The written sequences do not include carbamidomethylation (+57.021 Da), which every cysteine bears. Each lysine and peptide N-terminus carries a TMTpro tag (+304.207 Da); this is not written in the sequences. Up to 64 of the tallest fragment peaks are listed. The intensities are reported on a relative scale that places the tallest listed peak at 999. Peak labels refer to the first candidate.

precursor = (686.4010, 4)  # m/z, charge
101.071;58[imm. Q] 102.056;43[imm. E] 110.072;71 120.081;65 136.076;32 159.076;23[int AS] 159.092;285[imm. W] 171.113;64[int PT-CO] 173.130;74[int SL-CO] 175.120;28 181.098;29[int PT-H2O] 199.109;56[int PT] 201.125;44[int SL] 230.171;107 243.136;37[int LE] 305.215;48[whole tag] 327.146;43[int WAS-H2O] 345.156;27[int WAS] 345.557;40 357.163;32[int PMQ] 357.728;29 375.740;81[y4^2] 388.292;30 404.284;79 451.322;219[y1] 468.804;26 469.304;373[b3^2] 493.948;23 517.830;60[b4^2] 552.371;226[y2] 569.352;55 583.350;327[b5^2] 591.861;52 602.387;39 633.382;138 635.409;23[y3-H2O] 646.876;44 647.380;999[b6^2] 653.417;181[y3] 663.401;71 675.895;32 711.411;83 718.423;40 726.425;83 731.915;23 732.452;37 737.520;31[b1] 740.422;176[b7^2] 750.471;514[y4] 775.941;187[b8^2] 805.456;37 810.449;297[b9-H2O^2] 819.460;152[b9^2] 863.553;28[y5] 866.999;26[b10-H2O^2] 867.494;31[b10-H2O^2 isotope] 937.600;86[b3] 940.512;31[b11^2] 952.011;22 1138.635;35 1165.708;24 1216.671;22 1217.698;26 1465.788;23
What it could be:
1. KAEPMQWASLELPTTK, 99%
Modified residues: only the fixed ones
Formula: C106[13C]21H207N23[15N]6O34S
Monoisotopic mass: 2741.5608 Da
Explained intensity: 78%
Bond coverage: 13 of 15
Stretches of unproven order: A2-E3, L10-E11

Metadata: In terms of species, the sample is from Mus musculus. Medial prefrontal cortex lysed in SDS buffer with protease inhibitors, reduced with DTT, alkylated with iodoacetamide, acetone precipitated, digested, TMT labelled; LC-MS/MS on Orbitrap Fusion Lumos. Sample details: material: medial prefrontal cortex. Enzymatic digestion was performed using trypsin. Instrument = Orbitrap Fusion Lumos.